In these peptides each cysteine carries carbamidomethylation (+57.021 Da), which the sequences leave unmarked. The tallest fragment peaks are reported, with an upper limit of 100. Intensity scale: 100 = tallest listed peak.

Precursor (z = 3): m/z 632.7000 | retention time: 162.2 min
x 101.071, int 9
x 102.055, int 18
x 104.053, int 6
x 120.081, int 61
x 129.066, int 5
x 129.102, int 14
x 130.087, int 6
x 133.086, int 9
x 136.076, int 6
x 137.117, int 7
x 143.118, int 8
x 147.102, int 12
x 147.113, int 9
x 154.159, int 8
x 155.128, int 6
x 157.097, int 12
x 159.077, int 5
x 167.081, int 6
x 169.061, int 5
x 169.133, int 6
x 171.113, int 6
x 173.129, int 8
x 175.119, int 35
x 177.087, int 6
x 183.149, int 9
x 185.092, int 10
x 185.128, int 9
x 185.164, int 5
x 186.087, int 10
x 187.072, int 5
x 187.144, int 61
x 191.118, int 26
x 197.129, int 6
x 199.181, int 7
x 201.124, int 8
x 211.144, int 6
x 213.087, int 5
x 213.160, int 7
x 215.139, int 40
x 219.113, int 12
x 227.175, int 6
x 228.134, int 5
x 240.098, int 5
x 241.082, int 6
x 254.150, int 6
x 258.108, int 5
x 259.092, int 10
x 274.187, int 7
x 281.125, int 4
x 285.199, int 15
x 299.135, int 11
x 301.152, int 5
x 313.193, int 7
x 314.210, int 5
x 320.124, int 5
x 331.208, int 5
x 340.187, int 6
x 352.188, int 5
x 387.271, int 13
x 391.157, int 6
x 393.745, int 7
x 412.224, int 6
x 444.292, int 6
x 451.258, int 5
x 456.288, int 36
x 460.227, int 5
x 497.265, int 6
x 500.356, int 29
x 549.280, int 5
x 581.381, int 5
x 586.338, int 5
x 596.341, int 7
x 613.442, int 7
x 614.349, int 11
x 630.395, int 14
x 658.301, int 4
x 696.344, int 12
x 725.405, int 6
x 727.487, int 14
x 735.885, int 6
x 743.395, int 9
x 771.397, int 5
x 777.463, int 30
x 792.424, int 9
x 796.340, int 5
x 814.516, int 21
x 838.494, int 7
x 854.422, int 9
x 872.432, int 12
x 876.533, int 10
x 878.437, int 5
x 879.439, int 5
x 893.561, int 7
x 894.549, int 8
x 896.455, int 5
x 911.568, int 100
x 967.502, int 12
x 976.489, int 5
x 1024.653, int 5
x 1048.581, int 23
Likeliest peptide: TLVGSGVEELPSNILLVR
Match confidence: 0.99
Also possible: nothing close
Modified residues: none | Elemental formula: C84H146N22O27 | Share of listed intensity explained: 54% | Bond coverage: 13 of 17 | Protein: E3 ubiquitin-protein ligase SH3RF1 (SH3RF1, Q7Z6J0) | Species: Homo sapiens
Peak assignments: 911.568 y8, 187.144 a2, 215.139 b2, 456.288 y8^2+, 175.119 y1, 500.356 y4, 814.516 y7, 102.055 Imm-E, 129.102 int(VG-CO), 727.487 y6, 387.271 y3, 967.502 b10-H2O, 157.097 int(VG), 872.432 b9, 614.349 b7, 299.135 int(PSN), 259.092 int(EE), 185.092 int(PS), 743.395 b8, 854.422 b9-H2O, 183.149 int(LP-CO), 894.549 y8-NH3, 613.442 y5, 274.187 y2, 213.160 int(LV), 596.341 b7-H2O, 893.561 y8-H2O, 199.181 int(IL-CO), 167.081 int(PS-H2O), 241.082 int(EE-H2O), 227.175 int(IL), 197.129 b2-H2O, 340.187 int(ELP), 211.144 int(LP), 301.152 int(VGSG), 185.164 int(LV-CO), 228.134 int(NI), 314.210 b3, 1024.653 y9, 281.125 int(PSN-H2O)

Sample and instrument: The material is from Homo sapiens. Sample details: material: prostate tissue, formalin-fixed paraffin-embedded; method: Super-SILAC spike-in standard, SAX fractionation, Q Exactive; extract: whole cell protein extract, FASP digest. Peptides were generated by digestion with trypsin. The data were collected using HCD fragmentation.